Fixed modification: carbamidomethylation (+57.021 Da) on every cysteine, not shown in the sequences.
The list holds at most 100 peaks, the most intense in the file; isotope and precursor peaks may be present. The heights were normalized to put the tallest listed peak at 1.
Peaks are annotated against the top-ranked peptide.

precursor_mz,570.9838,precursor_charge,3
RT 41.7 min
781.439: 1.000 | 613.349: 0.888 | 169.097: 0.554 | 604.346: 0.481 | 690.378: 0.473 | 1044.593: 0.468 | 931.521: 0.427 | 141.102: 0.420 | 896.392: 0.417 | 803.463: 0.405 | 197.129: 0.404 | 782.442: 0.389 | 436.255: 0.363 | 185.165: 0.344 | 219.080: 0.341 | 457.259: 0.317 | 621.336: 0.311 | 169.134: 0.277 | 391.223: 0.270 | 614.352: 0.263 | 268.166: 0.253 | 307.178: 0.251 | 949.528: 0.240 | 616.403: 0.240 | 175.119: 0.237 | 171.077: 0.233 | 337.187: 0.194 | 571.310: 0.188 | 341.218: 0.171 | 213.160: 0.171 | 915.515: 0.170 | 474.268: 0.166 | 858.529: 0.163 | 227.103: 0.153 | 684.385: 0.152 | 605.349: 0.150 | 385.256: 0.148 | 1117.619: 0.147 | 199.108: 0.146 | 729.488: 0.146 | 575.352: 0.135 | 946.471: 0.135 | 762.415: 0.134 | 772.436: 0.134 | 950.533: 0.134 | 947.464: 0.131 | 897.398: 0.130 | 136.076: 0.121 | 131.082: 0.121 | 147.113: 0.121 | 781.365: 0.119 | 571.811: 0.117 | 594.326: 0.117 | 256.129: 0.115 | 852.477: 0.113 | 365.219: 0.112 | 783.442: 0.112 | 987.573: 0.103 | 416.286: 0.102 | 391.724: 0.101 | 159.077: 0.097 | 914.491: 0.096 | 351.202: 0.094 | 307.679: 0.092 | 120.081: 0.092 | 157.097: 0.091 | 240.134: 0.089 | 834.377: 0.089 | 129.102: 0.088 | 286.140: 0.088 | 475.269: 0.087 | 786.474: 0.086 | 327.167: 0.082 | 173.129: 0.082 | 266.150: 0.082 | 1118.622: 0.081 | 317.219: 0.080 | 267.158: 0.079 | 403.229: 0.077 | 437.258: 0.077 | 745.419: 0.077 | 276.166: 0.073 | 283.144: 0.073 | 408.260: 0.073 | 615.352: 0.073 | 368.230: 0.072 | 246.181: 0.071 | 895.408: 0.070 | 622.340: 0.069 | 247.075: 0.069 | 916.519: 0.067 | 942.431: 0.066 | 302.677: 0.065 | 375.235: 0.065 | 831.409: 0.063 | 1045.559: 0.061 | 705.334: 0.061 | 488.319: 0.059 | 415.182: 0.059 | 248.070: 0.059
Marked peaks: y1 +R (175.119) | y3 +PI (385.256) | y5 +PM (613.349) | y5^2 (307.178) | y6 +A (684.385) | y7 +P (781.439) | y7^2 (391.223) | y8 +A (852.477) | y9 +P (949.528) | y11 +PA (1117.619) | b2 +SA (159.077) | b3 +P (256.129) | b4 +A (327.167) | b7 +PVA (594.326) | b9 +PA (762.415) | y3-17 (368.230) | a2 (131.082) | internal APA (240.134) | internal PAP (266.150) | internal APV (268.166) | internal APAP (337.187) | internal PAPV (365.219) | internal PAPVA (436.255) | y5^2 M+1 (307.679) | y7^2 M+1 (391.724) | internal PAPVA M+1 (437.258) | y5 M+1 (614.352) | y5 M+2 (615.352) | y7 M+1 (782.442) | y7 M+2 (783.442) | y9 M+1 (950.533) | y11 M+1 (1118.622)
ID: SAPAPVAPAPAPAPMPIR
Confidence: high, 99%
Theoretical neutral mass: 1709.9287 Da | Mass error: +0.5 ppm | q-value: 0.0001 | Taxon: Synechocystis sp. | Neutral mass: 1709.930 Da | Order not shown by the fragments: S1-A2, P5-A7, P8-A9, P14-M15, P16-I17

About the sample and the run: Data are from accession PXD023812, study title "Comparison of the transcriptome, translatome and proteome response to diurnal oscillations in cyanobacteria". The biological source of the sample is Synechocystis sp. PCC 6803 substr. GT-I. The study asks why oscillating transcription under day-night cycles does not translate into oscillating protein levels in cyanobacteria. Synechocystis sp. PCC 6803 was grown in a turbidostat photobioreactor under an artificial sinusoidal day-night light regime and sampled at five diurnal time points in duplicate. The runs are the shotgun proteomics layer of a transcriptome, translatome and proteome comparison. The sample: strain: PCC 6803 substrain GT-I; material: cells; medium: BG-11; setting: turbidostat photobioreactor, artificial day-night light regime, 7% CO2. Proteolytic enzyme: trypsin. The peptide ions were fragmented by HCD; the mass spectrometer was Q Exactive HF.